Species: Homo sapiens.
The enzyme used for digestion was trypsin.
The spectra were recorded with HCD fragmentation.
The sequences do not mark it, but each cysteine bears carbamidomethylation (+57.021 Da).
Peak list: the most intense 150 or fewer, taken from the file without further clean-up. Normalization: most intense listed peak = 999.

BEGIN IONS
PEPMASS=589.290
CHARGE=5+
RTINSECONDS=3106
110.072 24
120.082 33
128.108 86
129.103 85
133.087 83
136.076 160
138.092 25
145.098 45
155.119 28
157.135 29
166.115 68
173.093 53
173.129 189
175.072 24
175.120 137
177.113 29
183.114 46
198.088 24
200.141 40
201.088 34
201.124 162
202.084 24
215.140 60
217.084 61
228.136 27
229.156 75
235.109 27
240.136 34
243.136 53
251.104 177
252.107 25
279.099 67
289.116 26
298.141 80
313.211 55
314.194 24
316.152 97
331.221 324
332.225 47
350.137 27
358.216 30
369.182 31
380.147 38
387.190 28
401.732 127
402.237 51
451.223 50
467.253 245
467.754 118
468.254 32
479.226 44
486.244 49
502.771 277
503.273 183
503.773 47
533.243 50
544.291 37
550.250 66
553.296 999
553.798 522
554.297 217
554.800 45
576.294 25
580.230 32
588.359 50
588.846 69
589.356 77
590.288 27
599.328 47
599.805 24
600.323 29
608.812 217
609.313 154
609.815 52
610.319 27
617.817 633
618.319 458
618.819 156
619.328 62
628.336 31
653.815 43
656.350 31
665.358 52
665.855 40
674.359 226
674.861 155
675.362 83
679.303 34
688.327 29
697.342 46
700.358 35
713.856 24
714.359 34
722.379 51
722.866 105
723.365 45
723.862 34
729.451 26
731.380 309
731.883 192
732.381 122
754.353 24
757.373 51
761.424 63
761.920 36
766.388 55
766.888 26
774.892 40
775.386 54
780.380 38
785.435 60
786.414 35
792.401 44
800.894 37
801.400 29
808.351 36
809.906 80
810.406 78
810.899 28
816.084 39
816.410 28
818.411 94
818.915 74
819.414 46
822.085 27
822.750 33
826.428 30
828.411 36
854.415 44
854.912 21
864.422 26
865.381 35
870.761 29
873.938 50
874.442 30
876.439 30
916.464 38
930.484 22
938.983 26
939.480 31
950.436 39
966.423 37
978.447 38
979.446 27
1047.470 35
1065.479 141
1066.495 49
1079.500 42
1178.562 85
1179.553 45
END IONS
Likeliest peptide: VTDYAEEKEIQSSNLETAMSVIGDRR via the M+1 peak
ID confidence: 0.80
Alternatives: VTDYAEEKEIQ[Deamidated]SSNLETAMSVIGDRR (confidence 0.10)
The extra dalton could be deamidation or an isotope peak.
Protein match: Huntingtin-interacting protein K (HYPK, Q9NX55)
Protein's organism: Homo sapiens
Fragment ions for the leading candidate: immonium Y (136.076), internal TA-CO (145.098), y2^2 (166.115), internal TA (173.093), a2 (173.129), internal SS (175.072), y1 (175.120), b2-H2O (183.114), internal NL-CO (200.141), internal AE (201.088), b2 (201.124), internal SN (202.084), internal TD (217.084), internal NL (228.136), internal YA (235.109), y4-H2O^2 (243.136), internal DY-CO (251.104), internal DY-CO 13C (252.107), internal DY (279.099), internal SSN (289.116), b3-H2O (298.141), y2-H2O (313.211), y2-NH3 (314.194), b3 (316.152), y2 (331.221), y2 13C (332.225), internal DYA (350.137), y6^2 (358.216), internal TDY (380.147), internal EEK (387.190), y7^2 (401.732), y7^2 13C (402.237), y8^2 (467.253), y8^2 13C (467.754), y8^2 13C2 (468.254), y4-NH3 (486.244), y9^2 (502.771), y9^2 13C (503.273), y9^2 13C2 (503.773), b9^2 (533.243), y10-H2O^2 (544.291), b5 (550.250), y10^2 (553.296), y10^2 13C (553.798), y10^2 13C2 (554.297), y10^2 13C3 (554.800), y5-NH3 (599.328), y11-H2O^2 (608.812), y11-H2O^2 13C (609.313), y11-H2O^2 13C2 (609.815), y11-H2O^2 13C3 (610.319), y11^2 (617.817), y11^2 13C (618.319), y11^2 13C2 (618.819), b11^2 (653.815), y12-H2O^2 (665.358), y12-H2O^2 13C (665.855), y12^2 (674.359), y12^2 13C (674.861), y12^2 13C2 (675.362), b6 (679.303), b12-H2O^2 (688.327), y13-H2O^2 (722.379), y13-NH3^2 (722.866), y13-NH3^2 13C (723.365), y13-NH3^2 13C2 (723.862), y13^2 (731.380), y13^2 13C (731.883), y13^2 13C2 (732.381), y14-NH3^2 (766.388), y14-NH3^2 13C (766.888), y14^2 (774.892), y7-NH3 (785.435), y15-NH3^2 (809.906), y15-NH3^2 13C (810.406), y15^2 (818.411), y15^2 13C (818.915), y15^2 13C2 (819.414), b15^2 (854.415), b15^2 13C (854.912), y8-NH3 (916.464), y17^2 (938.983), y17^2 13C (939.480), b9-H2O (1047.470), b9 (1065.479), b10 (1178.562)